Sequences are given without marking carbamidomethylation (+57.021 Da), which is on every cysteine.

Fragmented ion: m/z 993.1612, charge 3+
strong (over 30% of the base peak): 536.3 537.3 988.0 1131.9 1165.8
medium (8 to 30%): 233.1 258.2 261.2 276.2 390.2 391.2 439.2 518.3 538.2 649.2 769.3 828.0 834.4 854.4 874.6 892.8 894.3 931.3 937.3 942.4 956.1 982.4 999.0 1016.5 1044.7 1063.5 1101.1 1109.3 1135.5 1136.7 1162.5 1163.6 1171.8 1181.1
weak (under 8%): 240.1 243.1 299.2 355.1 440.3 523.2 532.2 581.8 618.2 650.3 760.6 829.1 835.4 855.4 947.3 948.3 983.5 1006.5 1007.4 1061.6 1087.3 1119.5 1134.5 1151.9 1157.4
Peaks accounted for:
243.1 y2-NH3
532.2 b9++
581.8 b10++
618.2 b5
834.4 y8
835.4 y8 isotope
947.3 y9
1016.5 b20++
1063.5 b9
1101.1 b22++
1131.9 y11
1162.5 b10
ID: KRGEFMNEAVPAGEGAMAAILGMDAEALK
How sure: 0.90
Precursor error: +3.7 ppm; Matched intensity: 16%; Species: Bacillus subtilis; Measured neutral mass: 2976.462 Da; Stretches of unproven order: K1-F5, M6-A9, P11-A18, A19-I20, M23-K29

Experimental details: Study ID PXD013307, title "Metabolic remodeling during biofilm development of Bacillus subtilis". Source organism: Bacillus subtilis subsp. subtilis NCIB 3610 = ATCC 6051 = DSM 10. Sample conditions: strain: NCIB 3610; material: pellicle biofilm cells; time: 28 h. Digestion was done with trypsin. Fragmentation: HCD. Expect fragment mass errors of up to 0.5 m/z.